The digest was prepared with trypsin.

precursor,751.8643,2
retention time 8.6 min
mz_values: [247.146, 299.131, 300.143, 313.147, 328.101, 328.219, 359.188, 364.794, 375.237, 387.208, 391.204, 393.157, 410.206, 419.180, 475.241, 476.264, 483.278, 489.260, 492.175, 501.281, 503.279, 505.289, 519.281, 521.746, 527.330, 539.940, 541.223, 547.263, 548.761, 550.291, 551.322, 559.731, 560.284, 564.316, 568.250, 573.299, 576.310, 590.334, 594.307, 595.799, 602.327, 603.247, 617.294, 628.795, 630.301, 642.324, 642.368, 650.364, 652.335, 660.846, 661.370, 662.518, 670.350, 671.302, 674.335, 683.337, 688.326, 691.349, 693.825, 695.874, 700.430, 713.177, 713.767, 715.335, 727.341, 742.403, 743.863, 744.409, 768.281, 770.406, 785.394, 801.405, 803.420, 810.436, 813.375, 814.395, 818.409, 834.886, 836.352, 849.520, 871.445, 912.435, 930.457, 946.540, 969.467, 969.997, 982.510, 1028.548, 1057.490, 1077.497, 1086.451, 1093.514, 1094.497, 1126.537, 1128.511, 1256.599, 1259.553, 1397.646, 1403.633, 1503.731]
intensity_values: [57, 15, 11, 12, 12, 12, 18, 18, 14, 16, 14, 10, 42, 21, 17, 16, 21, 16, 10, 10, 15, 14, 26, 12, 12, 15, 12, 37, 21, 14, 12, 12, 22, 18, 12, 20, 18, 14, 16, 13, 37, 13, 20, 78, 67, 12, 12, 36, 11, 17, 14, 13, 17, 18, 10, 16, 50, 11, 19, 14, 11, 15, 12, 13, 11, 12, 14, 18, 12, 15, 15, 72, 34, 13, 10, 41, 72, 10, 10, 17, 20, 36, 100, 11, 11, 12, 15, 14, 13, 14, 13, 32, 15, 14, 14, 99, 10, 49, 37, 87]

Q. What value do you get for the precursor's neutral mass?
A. 1501.714 Da, the result of (m/z minus 1.00728) times 2.

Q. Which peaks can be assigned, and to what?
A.
y3	359.19
y6	688.33
y7	801.41
y8	930.46
y9	1093.51
y9 2+	547.26
y10	1256.60
y10 2+	628.80
y11	1403.63
b2	247.15
b3	410.21
b8	1057.49
y6-NH3	671.30
y8-H2O	912.44
y11-NH3 2+	693.83
b9-H2O	1126.54
internal FYYE	603.25

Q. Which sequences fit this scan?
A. VFYYEIQNSPDK
ID confidence: 99%

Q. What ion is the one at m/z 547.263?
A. The annotation at m/z 547.263 is y9 2+, which stands for the last 9 residues (YEIQNSPDK), charge 2+.

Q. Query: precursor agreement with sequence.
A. The computed m/z is 751.8617; the error is therefore +3.4 ppm.

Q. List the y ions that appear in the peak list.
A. y3, y6, y7, y8, y9, y10 and y11.

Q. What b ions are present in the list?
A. b2, b3 and b8.